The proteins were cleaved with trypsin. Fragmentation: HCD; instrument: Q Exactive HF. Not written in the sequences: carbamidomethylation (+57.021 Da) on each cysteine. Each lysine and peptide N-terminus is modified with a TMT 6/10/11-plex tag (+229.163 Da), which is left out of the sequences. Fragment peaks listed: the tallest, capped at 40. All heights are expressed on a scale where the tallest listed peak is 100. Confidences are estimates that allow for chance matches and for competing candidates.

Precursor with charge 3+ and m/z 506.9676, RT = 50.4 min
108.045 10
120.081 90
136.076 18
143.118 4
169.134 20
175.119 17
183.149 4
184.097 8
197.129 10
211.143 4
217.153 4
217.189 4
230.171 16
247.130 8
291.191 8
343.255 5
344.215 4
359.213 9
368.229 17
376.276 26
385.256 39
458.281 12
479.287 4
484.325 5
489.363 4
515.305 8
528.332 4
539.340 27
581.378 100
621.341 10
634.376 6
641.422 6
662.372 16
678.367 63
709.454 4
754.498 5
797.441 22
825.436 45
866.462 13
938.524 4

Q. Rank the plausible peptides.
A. EVYGFLPVPLR 99%

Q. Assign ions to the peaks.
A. 120.081 = Imm-F, 136.076 = Imm-Y, 169.134 = int(PV-CO), 175.119 = y1, 183.149 = int(LP-CO), 197.129 = int(PV), 211.143 = int(LP), 230.171 = cleaved tag, 291.191 = y5²⁺, 359.213 = b1, 368.229 = y3-NH3, 385.256 = y3, 458.281 = b2, 484.325 = y4, 581.378 = y5, 621.341 = b3, 678.367 = b4, 797.441 = a5, 825.436 = b5, 938.524 = b6

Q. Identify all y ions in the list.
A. y1, y3, y4 and y5.

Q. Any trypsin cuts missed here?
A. Missed sites: 0.

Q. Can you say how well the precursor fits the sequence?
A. Compared with the calculated m/z (506.9676), the error amounts to +0.1 ppm.

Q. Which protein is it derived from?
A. procollagen galactosyltransferase (Colgalt1, A6K9X0), residues 281 to 291.